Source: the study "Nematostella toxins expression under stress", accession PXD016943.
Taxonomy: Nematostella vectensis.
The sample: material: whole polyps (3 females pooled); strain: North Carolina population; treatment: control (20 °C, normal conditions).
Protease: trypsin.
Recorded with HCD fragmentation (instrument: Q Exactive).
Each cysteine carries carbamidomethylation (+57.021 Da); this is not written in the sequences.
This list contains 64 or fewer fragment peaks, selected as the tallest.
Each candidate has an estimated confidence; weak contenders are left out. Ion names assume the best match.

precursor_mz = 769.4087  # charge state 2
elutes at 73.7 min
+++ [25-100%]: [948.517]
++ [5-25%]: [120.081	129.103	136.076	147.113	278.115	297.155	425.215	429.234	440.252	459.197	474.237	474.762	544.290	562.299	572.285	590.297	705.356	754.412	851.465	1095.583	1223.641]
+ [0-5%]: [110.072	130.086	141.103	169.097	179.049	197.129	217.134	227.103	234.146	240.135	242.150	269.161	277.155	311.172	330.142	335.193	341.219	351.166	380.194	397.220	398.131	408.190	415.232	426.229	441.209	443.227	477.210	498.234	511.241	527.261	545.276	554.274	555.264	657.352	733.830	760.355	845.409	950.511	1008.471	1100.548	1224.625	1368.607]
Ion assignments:
m/z 147.113: y1 +K
m/z 657.352: y7
m/z 754.412: y8 +P
m/z 851.465: y9 +P
m/z 426.229: y9^2
m/z 948.517: y10 +P
m/z 474.762: y10^2
m/z 1095.583: y11 +F
m/z 1223.641: y13 +GA
m/z 443.227: b6
m/z 590.297: b7 +F
m/z 129.103: y1-H2O
m/z 130.086: y1-NH3
m/z 297.155: b4-H2O
m/z 425.215: b6-H2O
m/z 572.285: b7-H2O
m/z 415.232: a6
m/z 562.299: a7
m/z 141.103: internal-AP-CO
m/z 169.097: internal-AP
m/z 242.150: internal-IGA
m/z 120.081: Imm-F
Plausible peptides:
#1 GGSIGAFPPPPGSTAPK	high
Modifications: none | Formula: C70H108N18O21 | Calculated monoisotopic mass: 1536.7936 Da | Share of listed intensity explained: 61% | Bond coverage: 7 of 16 | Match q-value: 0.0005 | Protein match: NECAP PHear domain-containing protein (NEMVEDRAFT_v1g171064, A7SIZ0) | Residues: 176-192 | Taxon: Nematostella vectensis | Cleavage: one end was not made by the enzyme | Order not fixed by the main ion series: G1-I4, G5-A6, P11-P16